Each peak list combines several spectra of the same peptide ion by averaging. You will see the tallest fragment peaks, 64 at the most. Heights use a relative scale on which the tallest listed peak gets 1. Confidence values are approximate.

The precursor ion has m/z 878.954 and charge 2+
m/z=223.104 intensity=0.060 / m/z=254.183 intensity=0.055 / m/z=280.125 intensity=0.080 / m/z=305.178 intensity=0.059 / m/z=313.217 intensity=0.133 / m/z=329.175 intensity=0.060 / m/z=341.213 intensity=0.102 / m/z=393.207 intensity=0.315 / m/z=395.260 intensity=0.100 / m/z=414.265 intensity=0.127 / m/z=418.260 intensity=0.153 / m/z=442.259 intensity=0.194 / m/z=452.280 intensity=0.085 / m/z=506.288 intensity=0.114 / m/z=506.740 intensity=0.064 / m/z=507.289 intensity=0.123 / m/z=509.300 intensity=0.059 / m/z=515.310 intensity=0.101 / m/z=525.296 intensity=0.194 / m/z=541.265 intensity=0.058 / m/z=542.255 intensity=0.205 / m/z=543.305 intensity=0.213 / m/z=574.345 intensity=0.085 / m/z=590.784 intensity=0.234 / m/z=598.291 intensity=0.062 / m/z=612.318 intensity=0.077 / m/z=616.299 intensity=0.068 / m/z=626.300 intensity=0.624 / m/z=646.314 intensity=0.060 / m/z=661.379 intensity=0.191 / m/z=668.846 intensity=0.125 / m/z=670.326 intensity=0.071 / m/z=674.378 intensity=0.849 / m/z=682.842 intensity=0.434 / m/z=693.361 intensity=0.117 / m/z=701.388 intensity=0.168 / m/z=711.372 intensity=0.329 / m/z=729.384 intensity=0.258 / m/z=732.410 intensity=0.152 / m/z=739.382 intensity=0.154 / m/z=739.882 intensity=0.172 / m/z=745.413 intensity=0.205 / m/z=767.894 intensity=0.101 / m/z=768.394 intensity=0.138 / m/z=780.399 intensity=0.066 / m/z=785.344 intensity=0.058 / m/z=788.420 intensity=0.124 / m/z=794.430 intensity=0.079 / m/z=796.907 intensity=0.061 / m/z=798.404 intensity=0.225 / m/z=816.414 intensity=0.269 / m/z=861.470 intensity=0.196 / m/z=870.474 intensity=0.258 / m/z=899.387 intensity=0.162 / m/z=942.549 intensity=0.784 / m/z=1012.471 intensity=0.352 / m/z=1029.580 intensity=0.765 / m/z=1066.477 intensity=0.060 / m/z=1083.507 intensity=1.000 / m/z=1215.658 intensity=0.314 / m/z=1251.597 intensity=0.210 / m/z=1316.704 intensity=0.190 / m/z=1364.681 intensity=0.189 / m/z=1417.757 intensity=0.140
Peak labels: 223.104 y_2 +GF, 280.125 y_3 +G, 393.207 y_4 +L, 506.288 y_5 +I, 674.378 y_7 +PA, 745.413 y_8 +A, 670.326 b_7, 785.344 b_8 +D, 899.387 b_9 +N, 1012.471 b_10 +I, 506.740 b_10^2+, 1083.507 b_11 +A, 542.255 b_11^2+, 590.784 b_12^2+ +P, 1251.597 b_13 +A, 626.300 b_13^2+, 1364.681 b_14 +I, 682.842 b_14^2+, 739.382 b_15^2+ +L, 767.894 b_16^2+ +G, 1066.477 b_11-17, 341.213 ILGG internal, 395.260 PAIL internal, 452.280 PAILG internal, 509.300 PAILGG internal, 739.882 b_15^2+ isotope, 768.394 b_16^2+ isotope
Top candidate: AVSGFHADNIAPAILGGF (99%)
Mods: none | Explained intensity: 48% | Bonds covered: 10 of 17 | Residues the ladder does not order: A1-A7, G17-F18

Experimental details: Sample origin: Zea mays. The method of fragmentation was CID.